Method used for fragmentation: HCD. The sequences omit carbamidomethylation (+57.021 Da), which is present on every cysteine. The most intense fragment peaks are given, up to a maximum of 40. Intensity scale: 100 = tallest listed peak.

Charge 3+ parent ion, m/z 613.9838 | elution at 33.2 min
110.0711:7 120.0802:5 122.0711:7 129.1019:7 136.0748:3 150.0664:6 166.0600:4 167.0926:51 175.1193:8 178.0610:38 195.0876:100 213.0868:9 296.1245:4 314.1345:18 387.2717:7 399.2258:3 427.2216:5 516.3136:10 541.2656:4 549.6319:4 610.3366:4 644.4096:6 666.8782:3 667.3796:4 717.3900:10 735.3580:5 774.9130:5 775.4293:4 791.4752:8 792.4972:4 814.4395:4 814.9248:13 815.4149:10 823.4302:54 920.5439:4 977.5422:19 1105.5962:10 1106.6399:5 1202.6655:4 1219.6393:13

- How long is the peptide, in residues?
  The peptide has 16 residues.

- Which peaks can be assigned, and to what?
  y1 175.1193
y3 387.2717
y4 516.3136
y5 644.4096
y6 791.4752
y8 977.5422
y9 1105.5962
y10 1219.6393
y12++ 717.3900
y13++ 774.9130
y14++ 823.4302
b2 195.0876
y14-NH3++ 814.9248
a2 167.0926
internal PD 213.0868
internal PDT-H2O 296.1245
internal PDT 314.1345
internal PDTL 427.2216
internal PDTLN 541.2656
imm(H) 110.0711
imm(F) 120.0802

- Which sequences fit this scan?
  GHPDTLNQGEFKELVR (prob. 99%)